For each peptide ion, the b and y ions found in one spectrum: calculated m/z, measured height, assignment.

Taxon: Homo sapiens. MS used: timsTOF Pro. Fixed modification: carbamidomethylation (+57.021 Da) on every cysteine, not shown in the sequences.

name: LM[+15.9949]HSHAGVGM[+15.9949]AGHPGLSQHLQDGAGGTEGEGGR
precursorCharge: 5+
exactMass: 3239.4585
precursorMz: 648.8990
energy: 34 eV
Mz: [289.162,347.160,418.204,453.716,475.226,562.752,591.263,604.269,622.277,659.793,693.314,705.316,750.335,762.338,849.404,890.396,900.917,913.425,947.418,961.951,1062.445,1190.503,1318.578]
intensity: [73,79,84,52,100,56,44,50,55,37,67,42,10,45,32,69,53,51,47,50,47,11,12]
ion: ["y3","b6++","y4","b9++","y5","b11++","b12++","y6","b5","b13++","b6","y7","b7","y8","b8","y10","b18++","y19++","y11","y20++","y12","y13","b13"]

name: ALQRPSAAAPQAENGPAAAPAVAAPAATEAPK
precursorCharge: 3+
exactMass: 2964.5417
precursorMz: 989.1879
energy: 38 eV
Mz: [433.746,469.288,546.301,581.820,597.330,616.330,632.848,646.341,653.373,703.363,724.410,731.873,752.412,780.400,780.923,784.420,795.447,815.918,837.944,851.437,855.457,866.484,886.956,926.494,935.482,963.537,971.000,1020.535,1025.563,1050.540,1056.053,1091.572,1091.596,1121.577,1140.098,1162.633,1193.652,1249.138,1264.690,1291.675,1335.727,1405.718,1406.764,1447.760]
intensity: [44,27,56,35,100,38,37,44,35,35,35,42,17,44,52,63,47,53,56,48,32,29,69,43,30,35,67,23,19,48,46,21,21,41,8,9,72,43,27,19,17,21,9,36]
ion: ["b9++","b4","b11++","b12++","y13++","y6","y14++","b13++","b6","b14++","b7","b15++","y17++","b16++","y18++","y8","b8","b17++","y19++","b18++","y9","b9","b19++","y10","b20++","b10","b21++","b22++","y11","y23++","b23++","b24++","b11","y25++","b25++","b12","y13","y28++","y14","b13","y15","b14","y16","y31++"]

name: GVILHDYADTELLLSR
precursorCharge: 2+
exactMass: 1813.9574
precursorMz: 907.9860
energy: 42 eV
Mz: [262.151,270.181,520.324,635.351,798.414,946.520,984.479,1017.557,1295.648,1432.707]
intensity: [100,59,50,47,34,10,11,66,10,23]
ion: ["y2","b3","b5","b6","b7","y8","b9","y9","y11","y12"]

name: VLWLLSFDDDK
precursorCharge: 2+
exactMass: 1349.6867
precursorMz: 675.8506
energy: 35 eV
Mz: [213.160,262.140,377.167,399.239,492.194,512.323,625.407,639.262,712.439,726.294,839.378,952.462,1138.542,1251.626]
intensity: [34,36,25,23,36,30,26,45,24,100,79,44,24,12]
ion: ["b2","y2","y3","b3","y4","b4","b5","y5","b6","y6","y7","y8","y9","y10"]

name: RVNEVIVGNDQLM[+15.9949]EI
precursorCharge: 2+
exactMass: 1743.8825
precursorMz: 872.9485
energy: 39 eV
Mz: [408.180,499.262,521.264,598.331,649.323,711.415,764.349,810.483,867.505,878.392,935.414,981.548,1034.482,1096.575,1147.566,1224.633,1337.717]
intensity: [59,36,36,36,34,31,7,100,19,27,26,10,39,36,10,31,53]
ion: ["y3","b4","y4","b5","y5","b6","y6","b7","b8","y7","y8","b9","y9","b10","y10","b11","b12"]

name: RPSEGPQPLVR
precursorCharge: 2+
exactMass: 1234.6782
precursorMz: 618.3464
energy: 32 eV
Mz: [470.236,752.369,766.457,895.500,962.505,982.532,1061.574,1079.584]
intensity: [44,100,14,81,40,30,56,66]
ion: ["b4","b7","y7","y8","b9","y9","b10","y10"]

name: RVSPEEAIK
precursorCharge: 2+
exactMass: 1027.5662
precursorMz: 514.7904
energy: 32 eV
Mz: [256.177,260.197,331.234,343.209,440.262,460.277,569.304,686.372,698.347,769.384,773.404,872.472,882.468]
intensity: [7,17,19,15,12,12,33,9,100,58,22,2,18]
ion: ["b2","y2","y3","b3","b4","y4","b5","y6","b6","b7","y7","y8","b8"]

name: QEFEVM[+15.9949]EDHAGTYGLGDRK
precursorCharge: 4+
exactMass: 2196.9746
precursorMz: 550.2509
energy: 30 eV
Mz: [303.214,404.719,418.241,475.262,483.754,587.802,588.346,645.368,808.431,909.479,966.500]
intensity: [22,38,42,100,30,18,48,63,25,18,19]
ion: ["y2","y7++","y3","y4","y9++","y11++","y5","y6","y7","y8","y9"]

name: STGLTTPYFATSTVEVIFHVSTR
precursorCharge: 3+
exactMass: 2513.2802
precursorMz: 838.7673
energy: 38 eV
Mz: [246.108,359.193,363.199,460.240,462.267,479.777,561.288,593.833,599.326,644.356,687.872,738.396,746.394,773.915,821.404,847.449,859.478,928.981,958.547,977.507,1028.031,1039.510,1076.552,1078.555,1087.589,1135.097,1163.608,1186.658,1287.706,1374.738]
intensity: [100,47,43,23,33,38,22,46,57,34,20,44,6,29,12,60,27,32,37,49,26,34,6,28,37,39,20,25,12,21]
ion: ["b3","b4","y3","b5","y4","y8++","b6","y10++","y5","y11++","y12++","y13++","y6","y14++","b8","y15++","y7","y16++","y8","y17++","y18++","b10","b20++","y19++","y9","y20++","y21++","y10","y11","y12"]

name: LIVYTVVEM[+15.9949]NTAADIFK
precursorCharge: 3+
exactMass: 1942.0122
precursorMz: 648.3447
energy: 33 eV
Mz: [227.175,294.181,326.244,407.265,522.292,578.271,590.355,593.329,664.366,689.423,727.863,765.414,879.457,1026.492,1155.535,1254.604]
intensity: [44,73,35,75,39,88,34,57,56,100,86,81,49,26,24,54]
ion: ["b2","y2","b3","y3","y4","y10++","b5","y5","y6","b6","y13++","y7","y8","y9","y10","y11"]

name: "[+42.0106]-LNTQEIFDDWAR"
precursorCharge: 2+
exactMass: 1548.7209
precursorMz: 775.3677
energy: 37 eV
Mz: [270.145,371.193,432.235,499.251,547.262,628.294,662.289,741.378,809.358,922.442,1051.484,1179.543,1280.591,1394.634]
intensity: [46,51,33,81,62,100,51,27,81,77,42,71,54,8]
ion: ["b2","b3","y3","b4","y4","b5","y5","b6","y6","y7","y8","y9","y10","y11"]

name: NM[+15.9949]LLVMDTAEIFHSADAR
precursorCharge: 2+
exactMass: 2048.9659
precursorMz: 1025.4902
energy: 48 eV
Mz: [246.156,262.086,361.183,375.170,432.220,488.254,519.252,587.322,656.311,718.363,803.379,833.390,916.464,934.437,1005.474,1045.506,1116.543,1134.517,1217.591,1332.618,1463.658,1562.727,1675.811]
intensity: [34,63,19,44,32,57,28,23,100,36,35,16,26,39,25,27,23,45,21,26,29,18,13]
ion: ["y2","b2","y3","b3","y4","b4","y5","b5","y6","b6","y7","b7","y8","b8","b9","y9","y10","b10","y11","y12","y13","y14","y15"]

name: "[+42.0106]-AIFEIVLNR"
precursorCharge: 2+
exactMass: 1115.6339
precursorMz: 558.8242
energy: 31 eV
Mz: [374.207,402.246,501.314,503.250,614.398,743.441,890.509,1003.594]
intensity: [26,56,100,90,52,61,52,39]
ion: ["b3","y3","y4","b4","y5","y6","y7","y8"]